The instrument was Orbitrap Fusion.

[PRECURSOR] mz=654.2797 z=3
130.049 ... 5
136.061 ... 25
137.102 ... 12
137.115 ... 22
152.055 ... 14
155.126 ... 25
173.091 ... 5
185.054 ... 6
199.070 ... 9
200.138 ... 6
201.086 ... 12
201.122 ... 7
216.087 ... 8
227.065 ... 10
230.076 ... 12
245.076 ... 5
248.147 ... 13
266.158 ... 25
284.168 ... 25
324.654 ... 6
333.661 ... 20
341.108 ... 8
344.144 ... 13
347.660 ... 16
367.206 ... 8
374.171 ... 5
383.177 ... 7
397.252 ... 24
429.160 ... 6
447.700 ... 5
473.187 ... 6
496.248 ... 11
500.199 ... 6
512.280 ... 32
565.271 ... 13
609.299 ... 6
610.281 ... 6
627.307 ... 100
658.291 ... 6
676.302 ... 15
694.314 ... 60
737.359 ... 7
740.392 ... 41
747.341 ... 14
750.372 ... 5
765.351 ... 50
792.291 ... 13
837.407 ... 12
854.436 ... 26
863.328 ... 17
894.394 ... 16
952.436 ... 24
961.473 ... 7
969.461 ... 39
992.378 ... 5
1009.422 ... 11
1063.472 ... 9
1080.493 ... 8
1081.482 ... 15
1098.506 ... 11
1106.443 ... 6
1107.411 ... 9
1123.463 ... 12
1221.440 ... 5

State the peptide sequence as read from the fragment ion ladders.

The precursor, m/z 654.2797 with charge state 3+, has neutral mass 1959.817 Da.

y series (read from the C-terminus; start 19.018, water plus a proton):
y1 155.126: +136.108 = K(+8.01)
y2 284.168: +129.042 = E
y3 397.252: +113.084 = L/I
y4 512.280: +115.028 = D
y5 627.307: +115.027 = D
y6 740.392: +113.085 = L/I
y7 854.436: +114.044 = N
y8 969.461: +115.025 = D
y9 1098.506: +129.045 = E
Going from the last y ion to the whole peptide (MH+): 862.32 = a gap (residues unknown)

We read the b series from the N-terminus, starting from a proton (1.007):
b2 266.158: +265.151 = a gap that may be H + K (this step gives no order)
b3 367.206: +101.048 = T
b4 496.248: +129.042 = E
b(n) 792.291: +296.043 = a gap (residues unknown)
b(n) 863.328: +71.037 = A
b(n) 992.378: +129.050 = E
b(n) 1107.411: +115.033 = D
b(n) 1221.440: +114.029 = N

These steps get as far as (265.151 Da)TE(296.043 Da)AEDNLDDLEK[Label:13C(6)15N(2)], leaving the gaps open. L = Leu or Ile.

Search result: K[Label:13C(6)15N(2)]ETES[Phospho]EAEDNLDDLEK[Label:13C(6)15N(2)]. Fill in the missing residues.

The gap of 265.151 is K[Label:13C(6)15N(2)]E, calculated 265.152.
The gap of 296.043 is S[Phospho]E, calculated 296.041.
Peptide mass: 1959.817 Da (calculated).

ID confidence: very strong
Explained peaks: 155.126 -> y1; 284.168 -> y2; 397.252 -> y3; 512.280 -> y4; 627.307 -> y5; 740.392 -> y6; 854.436 -> y7; 969.461 -> y8; 1098.506 -> y9; 266.158 -> b2; 367.206 -> b3; 496.248 -> b4; 792.291 -> b6; 863.328 -> b7; 992.378 -> b8; 1107.411 -> b9; 1221.440 -> b10; 137.115 -> y1-H2O; 609.299 -> y5-H2O; 610.281 -> y5-NH3; 837.407 -> y7-NH3; 952.436 -> y8-NH3; 1080.493 -> y9-H2O; 1081.482 -> y9-NH3; 248.147 -> b2-H2O; 565.271 -> b5-H3PO4; 694.314 -> b6-H3PO4; 347.660 -> b6-H3PO4++; 765.351 -> b7-H3PO4; 383.177 -> b7-H3PO4++; 894.394 -> b8-H3PO4; 447.700 -> b8-H3PO4++; 1009.422 -> b9-H3PO4; 1123.463 -> b10-H3PO4; 676.302 -> b12-H3PO4++; 173.091 -> internal EA-CO; 201.086 -> internal EA; 227.065 -> internal ED-H2O; 230.076 -> internal DN; 245.076 -> internal ED; 344.144 -> internal LDD; 473.187 -> internal DDLE